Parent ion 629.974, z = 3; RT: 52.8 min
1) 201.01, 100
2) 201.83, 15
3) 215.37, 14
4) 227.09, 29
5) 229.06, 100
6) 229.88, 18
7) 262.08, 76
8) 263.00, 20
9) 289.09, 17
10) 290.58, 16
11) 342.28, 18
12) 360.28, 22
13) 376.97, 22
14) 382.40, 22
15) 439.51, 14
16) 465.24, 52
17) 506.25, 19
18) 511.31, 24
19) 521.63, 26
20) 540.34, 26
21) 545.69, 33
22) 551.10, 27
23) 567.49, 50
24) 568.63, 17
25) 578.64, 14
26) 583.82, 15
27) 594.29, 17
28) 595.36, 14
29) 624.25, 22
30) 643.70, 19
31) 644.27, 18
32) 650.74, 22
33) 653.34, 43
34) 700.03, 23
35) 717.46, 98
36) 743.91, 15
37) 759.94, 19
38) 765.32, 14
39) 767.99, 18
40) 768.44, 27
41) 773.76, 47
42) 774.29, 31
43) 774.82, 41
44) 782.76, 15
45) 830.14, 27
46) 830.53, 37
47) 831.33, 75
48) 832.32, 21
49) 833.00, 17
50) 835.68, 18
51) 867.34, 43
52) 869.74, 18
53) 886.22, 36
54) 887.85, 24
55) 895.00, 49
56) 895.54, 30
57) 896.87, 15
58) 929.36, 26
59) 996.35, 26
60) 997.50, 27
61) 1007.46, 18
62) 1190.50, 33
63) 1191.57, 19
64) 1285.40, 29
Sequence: VELLDQGHEVDIYDSR 0.99
Modified residues: none
Molecular formula: C81H126N22O30
Calculated monoisotopic mass: 1886.9010 Da
Backbone bonds with an ion: 12 of 15
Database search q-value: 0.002
Neutral mass: 1886.900 Da
Termini: one end was not made by the enzyme
Residues whose order the peaks leave open: D5-Q6, Y13-D14, S15-R16
Peak identities: y2 = 262.08, y4 = 540.34, y5 = 653.34, y6 = 768.44, y7 = 867.34, y8 = 996.35, y9(2+) = 567.49, y10 = 1190.50, y12(2+) = 717.46, y13(2+) = 773.76, y14(2+) = 830.53, y15(2+) = 895.00, b2 = 229.06, b3 = 342.28, b9(2+) = 511.31, y11-H2O(2+) = 650.74, a2 = 201.01, precursor-H2O(3+) = 624.25, y10+i = 1191.57

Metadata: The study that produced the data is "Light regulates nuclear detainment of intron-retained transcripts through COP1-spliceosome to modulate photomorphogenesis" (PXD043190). Derived from Arabidopsis thaliana. The study asks how light and the E3 ligase COP1 control intron retention and nuclear detainment of intron-retained transcripts through the spliceosome during Arabidopsis seedling photomorphogenesis. For this proteomics part, tagged dominant cop1-6 suppressor proteins (DCS1–DCS6) were immunoprecipitated from overexpression lines, and co-purified proteins were identified to define the DCS interactomes and their links to the spliceosome. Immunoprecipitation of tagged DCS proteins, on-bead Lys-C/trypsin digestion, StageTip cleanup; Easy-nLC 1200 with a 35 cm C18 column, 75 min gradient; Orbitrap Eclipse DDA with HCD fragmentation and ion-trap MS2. Sample conditions: genotype: DCS6 overexpression (YFP tag); treatment: immunoprecipitation bait DCS6 (YFP tag). The peptides result from digestion with trypsin. Acquired with HCD fragmentation. Fragments were measured at unit resolution, so match them within 0.5 m/z.